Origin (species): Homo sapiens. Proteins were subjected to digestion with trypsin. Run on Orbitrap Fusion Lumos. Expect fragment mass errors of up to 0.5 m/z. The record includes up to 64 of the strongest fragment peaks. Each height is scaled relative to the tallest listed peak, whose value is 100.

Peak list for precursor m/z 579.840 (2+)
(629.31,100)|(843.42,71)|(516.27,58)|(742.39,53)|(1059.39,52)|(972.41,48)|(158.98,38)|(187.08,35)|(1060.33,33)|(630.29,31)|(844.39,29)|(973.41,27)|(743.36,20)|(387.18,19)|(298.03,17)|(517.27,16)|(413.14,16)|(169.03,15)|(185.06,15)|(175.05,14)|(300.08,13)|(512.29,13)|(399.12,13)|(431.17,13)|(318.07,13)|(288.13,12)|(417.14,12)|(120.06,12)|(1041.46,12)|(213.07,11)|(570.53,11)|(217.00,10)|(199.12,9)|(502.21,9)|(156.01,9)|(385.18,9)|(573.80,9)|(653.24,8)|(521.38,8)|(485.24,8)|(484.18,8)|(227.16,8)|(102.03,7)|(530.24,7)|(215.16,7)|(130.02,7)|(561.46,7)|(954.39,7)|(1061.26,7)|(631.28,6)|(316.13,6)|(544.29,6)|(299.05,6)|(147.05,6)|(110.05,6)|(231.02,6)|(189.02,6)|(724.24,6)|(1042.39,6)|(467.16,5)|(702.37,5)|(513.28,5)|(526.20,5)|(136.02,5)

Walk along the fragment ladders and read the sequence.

The precursor at m/z 579.840, charge 2+, has a neutral mass of 1157.665 Da.

y series, C-terminal residue first, counted from water plus a proton (19.018):
y1 175.05: +156.03 = R
y2 288.13: +113.08 = L/I
y3 387.18: +99.05 = V
y4 516.27: +129.09 = E
y5 629.31: +113.04 = L/I
y6 742.39: +113.08 = L/I
y7 843.42: +101.03 = T
y8 972.41: +128.99 = E
y9 1059.39: +86.98 = S
The gap from the last y ion to the whole peptide (MH+) is 99.28, which corresponds to V

Reading the b ions from the N-terminus, with a proton (1.007) as the start:
b ion 187.08: +186.07 = a gap that fits W, or A + D, or E + G, or S + V (order open)
b ion 316.13: +129.05 = E
b ion 417.14: +101.01 = T
b ion 530.24: +113.10 = L/I

We match the spectrum to VSETLIEVLR, calculated mass 1157.666 Da. The steps do not tell L from I, so the letters chosen there are not shown by the ladders.

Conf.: near certain, 99%
What each peak is: 175.05 (y1), 288.13 (y2), 387.18 (y3), 516.27 (y4), 629.31 (y5), 742.39 (y6), 843.42 (y7), 972.41 (y8), 1059.39 (y9), 187.08 (b2), 316.13 (b3), 417.14 (b4), 530.24 (b5), 413.14 (y7-H2O++), 954.39 (y8-H2O), 1041.46 (y9-H2O), 521.38 (y9-H2O++), 169.03 (b2-H2O), 298.03 (b3-H2O), 399.12 (b4-H2O), 512.29 (b5-H2O), 158.98 (a2), 502.21 (a5), 513.28 (b5-H2O M+1), 517.27 (y4 M+1), 630.29 (y5 M+1), 743.36 (y6 M+1), 844.39 (y7 M+1), 973.41 (y8 M+1), 1042.39 (y9-H2O M+1), 1060.33 (y9 M+1)